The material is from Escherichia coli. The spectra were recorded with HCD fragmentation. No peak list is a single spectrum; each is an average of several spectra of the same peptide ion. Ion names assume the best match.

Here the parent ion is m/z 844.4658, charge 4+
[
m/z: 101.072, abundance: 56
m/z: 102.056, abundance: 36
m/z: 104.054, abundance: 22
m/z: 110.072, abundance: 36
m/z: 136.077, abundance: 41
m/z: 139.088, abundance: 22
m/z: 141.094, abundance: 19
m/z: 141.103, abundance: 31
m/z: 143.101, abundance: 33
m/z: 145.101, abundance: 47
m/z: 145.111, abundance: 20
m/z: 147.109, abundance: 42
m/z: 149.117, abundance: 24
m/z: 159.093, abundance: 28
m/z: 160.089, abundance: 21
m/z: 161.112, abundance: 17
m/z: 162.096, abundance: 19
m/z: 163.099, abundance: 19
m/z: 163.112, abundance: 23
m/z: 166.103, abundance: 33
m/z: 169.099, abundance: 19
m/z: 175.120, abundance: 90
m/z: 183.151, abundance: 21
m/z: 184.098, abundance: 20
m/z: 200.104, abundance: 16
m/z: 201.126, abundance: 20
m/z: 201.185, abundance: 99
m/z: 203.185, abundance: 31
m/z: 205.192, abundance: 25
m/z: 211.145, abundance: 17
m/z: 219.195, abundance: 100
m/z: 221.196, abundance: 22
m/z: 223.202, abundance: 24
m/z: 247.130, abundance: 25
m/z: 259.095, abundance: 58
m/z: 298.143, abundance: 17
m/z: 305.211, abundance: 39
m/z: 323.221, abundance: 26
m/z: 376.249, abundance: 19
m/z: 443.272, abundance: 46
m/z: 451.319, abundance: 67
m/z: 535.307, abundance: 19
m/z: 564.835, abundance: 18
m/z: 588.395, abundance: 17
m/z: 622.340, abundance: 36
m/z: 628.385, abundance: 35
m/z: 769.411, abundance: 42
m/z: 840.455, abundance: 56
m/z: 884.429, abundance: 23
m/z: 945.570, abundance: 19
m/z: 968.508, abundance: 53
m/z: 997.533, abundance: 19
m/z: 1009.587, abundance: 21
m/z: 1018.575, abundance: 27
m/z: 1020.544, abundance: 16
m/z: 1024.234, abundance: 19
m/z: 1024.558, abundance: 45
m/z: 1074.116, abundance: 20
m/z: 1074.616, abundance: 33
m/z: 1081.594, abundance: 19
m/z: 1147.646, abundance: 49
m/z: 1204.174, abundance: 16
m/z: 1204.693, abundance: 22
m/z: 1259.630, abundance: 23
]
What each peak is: {"175.120": "y1 +R", "628.385": "y6", "443.272": "y8²⁺ +TR", "1009.587": "y15²⁺", "1074.116": "y16²⁺ +E", "1147.646": "y17²⁺ +F", "535.307": "b2 +(itraq8)-TE", "622.340": "b3 +S", "769.411": "b4 +F", "840.455": "b5 +A", "968.508": "b6 +Q", "1081.594": "b7 +L", "101.072": "imm. Q", "102.056": "imm. E", "305.211": "intact tag", "1074.616": "y16²⁺ 13C"}
Sequence: (itraq8)-TESFAQLFEESLK(itraq8)EIETRPGSIVR
How sure: probable
PTMs: an iTRAQ 8-plex tag on the N-terminus and an iTRAQ 8-plex tag on K13
Molecular formula: C136[13C]14H244N38[15N]2O47
Matched intensity: 32%
Bond coverage: 11 of 23
Protein's organism: Escherichia coli